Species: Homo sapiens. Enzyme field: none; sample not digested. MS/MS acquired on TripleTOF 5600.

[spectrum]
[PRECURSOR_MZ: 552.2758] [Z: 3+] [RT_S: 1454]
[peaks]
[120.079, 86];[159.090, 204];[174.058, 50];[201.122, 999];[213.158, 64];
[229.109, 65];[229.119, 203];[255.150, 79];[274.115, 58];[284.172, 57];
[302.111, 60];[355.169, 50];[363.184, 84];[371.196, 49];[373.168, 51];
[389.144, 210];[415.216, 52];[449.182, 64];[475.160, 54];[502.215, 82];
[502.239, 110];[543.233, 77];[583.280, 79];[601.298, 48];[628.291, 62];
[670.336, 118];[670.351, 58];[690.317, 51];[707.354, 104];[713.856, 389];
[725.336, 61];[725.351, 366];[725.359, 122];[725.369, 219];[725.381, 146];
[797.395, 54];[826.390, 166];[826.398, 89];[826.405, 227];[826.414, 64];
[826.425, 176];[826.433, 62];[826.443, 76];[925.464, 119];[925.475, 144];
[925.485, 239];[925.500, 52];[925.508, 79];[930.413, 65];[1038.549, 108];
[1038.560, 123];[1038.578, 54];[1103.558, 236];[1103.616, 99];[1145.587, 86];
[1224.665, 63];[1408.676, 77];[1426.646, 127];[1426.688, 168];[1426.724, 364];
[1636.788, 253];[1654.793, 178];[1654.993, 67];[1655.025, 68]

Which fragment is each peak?
284.17 (y2 +HK), 725.36 (y6), 363.18 (y6^2), 826.41 (y7 +T), 925.48 (y8 +V), 1038.56 (y9 +L), 670.34 (y11^2 +DW), 1426.69 (y12 +S), 713.86 (y12^2), 229.12 (b2 +DL), 707.35 (y6-H2O), 1408.68 (y12-H2O), 201.12 (a2), 1654.79 (p), 389.14 (int(SDW)), 159.09 (Imm-W)

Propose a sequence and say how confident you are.
DLSDWLVTPQESHK
Assignment confidence: secure